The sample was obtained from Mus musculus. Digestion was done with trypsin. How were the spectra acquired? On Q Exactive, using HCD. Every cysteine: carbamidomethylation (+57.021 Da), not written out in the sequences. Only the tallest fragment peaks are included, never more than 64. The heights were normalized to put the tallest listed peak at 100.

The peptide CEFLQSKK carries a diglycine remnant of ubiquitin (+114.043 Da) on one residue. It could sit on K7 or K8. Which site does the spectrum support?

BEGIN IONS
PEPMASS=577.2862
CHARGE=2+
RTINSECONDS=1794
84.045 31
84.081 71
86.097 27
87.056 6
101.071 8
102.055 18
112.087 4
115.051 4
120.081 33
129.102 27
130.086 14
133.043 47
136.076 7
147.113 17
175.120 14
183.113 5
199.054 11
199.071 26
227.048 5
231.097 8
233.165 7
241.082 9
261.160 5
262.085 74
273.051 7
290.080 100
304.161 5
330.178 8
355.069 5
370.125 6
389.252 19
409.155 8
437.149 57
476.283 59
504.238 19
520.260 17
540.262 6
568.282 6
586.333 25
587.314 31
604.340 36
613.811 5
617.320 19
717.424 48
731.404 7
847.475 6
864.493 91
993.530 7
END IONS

The site is K7, that is, CEFLQSK[+114.0429]K. On the basis of y1 at 147.113 and b7++ at 504.238, the site that fits is K7, not K8.

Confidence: 99%
Annotation: 290.080 b2 | 864.493 y6 | 262.085 a2 | 84.081 imm(K-NH3) | 476.283 y3 | 437.149 b3 | 717.424 y5 | 133.043 a1 | 604.340 y4 | 120.081 imm(F) | 84.045 imm(E-H2O) | 587.314 y4-NH3 | 86.097 imm(L/I) | 129.102 y1-H2O | 586.333 y4-H2O | 504.238 b7++ | 389.252 y2 | 102.055 imm(E) | 147.113 y1 | 130.086 y1-NH3 | 330.178 internal-SK[+114.0429] | 409.155 a3 | 101.071 imm(Q) | 233.165 internal-FL-CO | 993.530 y7 | 847.475 y6-NH3 | 568.282 precursor-H2O++ | 261.160 internal-FL